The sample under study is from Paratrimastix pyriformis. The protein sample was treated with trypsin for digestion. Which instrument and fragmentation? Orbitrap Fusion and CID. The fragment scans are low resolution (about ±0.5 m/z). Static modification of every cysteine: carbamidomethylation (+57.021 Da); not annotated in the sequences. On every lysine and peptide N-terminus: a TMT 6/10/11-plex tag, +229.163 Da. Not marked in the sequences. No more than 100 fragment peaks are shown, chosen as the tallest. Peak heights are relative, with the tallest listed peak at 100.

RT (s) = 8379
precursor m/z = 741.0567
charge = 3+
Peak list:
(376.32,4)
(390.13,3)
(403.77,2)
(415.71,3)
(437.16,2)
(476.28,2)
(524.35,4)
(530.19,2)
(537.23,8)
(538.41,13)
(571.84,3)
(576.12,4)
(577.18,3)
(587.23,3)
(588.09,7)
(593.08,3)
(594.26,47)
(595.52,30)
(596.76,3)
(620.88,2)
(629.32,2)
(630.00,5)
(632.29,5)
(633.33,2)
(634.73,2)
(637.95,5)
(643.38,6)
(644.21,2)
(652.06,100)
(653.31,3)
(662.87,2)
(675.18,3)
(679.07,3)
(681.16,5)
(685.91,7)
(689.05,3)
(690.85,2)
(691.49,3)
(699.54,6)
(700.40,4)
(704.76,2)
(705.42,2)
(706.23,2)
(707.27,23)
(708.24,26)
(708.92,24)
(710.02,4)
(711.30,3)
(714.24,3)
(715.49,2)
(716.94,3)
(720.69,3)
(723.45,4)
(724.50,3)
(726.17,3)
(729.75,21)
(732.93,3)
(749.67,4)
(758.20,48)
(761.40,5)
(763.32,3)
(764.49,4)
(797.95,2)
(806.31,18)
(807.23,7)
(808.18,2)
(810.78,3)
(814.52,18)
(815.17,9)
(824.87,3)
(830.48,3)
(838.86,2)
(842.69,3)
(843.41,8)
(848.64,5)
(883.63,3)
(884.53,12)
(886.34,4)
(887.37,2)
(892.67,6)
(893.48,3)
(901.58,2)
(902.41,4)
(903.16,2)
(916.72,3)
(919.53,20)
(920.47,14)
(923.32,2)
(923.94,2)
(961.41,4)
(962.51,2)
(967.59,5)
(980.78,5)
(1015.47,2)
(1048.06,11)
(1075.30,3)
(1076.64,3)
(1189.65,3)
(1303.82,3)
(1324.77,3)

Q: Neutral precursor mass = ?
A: Multiplying (m/z − 1.00728) by 3 gives a neutral mass of 2220.148 Da.

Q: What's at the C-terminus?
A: Arginine [R].

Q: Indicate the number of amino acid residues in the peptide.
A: A total of 18 residues.

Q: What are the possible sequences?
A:
#1 MDGVESLNNILVIGM[Oxidation]TNR, probability 99%

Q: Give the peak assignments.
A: 390.13 [y3], 476.28 [b2], 537.23 [y4], 538.41 [b8++], 594.26 [y5], 595.52 [b9++], 632.29 [b4], 633.33 [b4 isotope], 652.06 [b10++], 707.27 [y6], 708.24 [b11++], 758.20 [b12++], 761.40 [b5], 806.31 [y7], 807.23 [y7 isotope], 814.52 [b13++], 919.53 [y8], 920.47 [y8 isotope], 961.41 [b7], 962.51 [b7 isotope], 1189.65 [b9]

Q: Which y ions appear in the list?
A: y3, y4, y5, y6, y7 and y8.